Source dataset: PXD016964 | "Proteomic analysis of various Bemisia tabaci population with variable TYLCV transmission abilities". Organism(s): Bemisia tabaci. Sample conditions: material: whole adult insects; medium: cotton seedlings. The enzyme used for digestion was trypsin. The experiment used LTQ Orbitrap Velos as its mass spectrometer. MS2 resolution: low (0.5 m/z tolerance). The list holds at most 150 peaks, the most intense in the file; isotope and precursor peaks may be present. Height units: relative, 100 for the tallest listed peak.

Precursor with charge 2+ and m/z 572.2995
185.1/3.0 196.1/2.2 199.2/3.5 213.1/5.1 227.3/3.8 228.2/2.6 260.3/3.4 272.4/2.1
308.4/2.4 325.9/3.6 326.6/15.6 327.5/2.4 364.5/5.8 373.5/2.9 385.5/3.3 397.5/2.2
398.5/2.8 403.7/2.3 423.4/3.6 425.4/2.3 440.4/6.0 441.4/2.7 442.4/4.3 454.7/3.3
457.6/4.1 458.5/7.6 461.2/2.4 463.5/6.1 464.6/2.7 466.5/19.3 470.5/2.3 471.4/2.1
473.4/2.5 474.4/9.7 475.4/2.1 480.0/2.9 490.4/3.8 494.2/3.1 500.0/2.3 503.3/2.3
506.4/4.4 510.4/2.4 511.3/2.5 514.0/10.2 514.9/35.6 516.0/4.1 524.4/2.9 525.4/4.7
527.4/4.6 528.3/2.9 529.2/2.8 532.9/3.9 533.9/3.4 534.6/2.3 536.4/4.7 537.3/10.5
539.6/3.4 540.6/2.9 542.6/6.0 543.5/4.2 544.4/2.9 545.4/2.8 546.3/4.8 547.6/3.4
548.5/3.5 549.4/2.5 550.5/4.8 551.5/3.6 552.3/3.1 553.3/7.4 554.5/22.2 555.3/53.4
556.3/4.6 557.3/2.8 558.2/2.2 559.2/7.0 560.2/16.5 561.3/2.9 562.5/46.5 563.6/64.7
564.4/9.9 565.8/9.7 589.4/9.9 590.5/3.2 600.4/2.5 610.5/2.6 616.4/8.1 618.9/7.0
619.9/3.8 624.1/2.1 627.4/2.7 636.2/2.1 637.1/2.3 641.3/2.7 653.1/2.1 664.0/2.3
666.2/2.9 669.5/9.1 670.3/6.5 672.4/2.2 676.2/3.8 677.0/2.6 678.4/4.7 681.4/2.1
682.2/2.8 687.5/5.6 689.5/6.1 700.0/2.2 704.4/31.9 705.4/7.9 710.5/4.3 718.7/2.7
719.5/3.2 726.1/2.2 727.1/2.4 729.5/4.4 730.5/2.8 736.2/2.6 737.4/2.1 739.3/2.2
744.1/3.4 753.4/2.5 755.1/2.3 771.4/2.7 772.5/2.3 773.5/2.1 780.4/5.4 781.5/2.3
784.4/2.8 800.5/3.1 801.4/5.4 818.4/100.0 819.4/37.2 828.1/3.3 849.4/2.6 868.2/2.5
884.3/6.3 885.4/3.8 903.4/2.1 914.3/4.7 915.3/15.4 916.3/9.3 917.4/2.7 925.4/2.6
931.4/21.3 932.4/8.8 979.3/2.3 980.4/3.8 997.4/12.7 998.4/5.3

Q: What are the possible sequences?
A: DPINDDTLIK
Estimated confidence: very high, 99%

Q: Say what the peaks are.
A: 213.1 is b2, 260.3 is y2, 466.5 is y8^2, 474.4 is y4, 475.4 is y4 M+1, 514.9 is y9^2, 537.3 is b5-H2O, 555.3 is b5, 556.3 is b5 M+1, 563.6 is prec-H2O^2, 589.4 is y5, 590.5 is y5 M+1, 670.3 is b6, 704.4 is y6, 705.4 is y6 M+1, 771.4 is b7, 818.4 is y7, 819.4 is y7 M+1, 884.3 is b8, 885.4 is b8 M+1, 931.4 is y8, 932.4 is y8 M+1, 997.4 is b9, 998.4 is b9 M+1

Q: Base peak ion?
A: m/z 818.4 is labelled y7, which refers to the last 7 residues (NDDTLIK), charge 1+.

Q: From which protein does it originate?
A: Acireductone dioxygenase (BEMITA_LOCUS10278, A0A9P0F6Y5), residues 47 to 56.

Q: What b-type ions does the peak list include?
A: b2, b5, b6, b7, b8 and b9.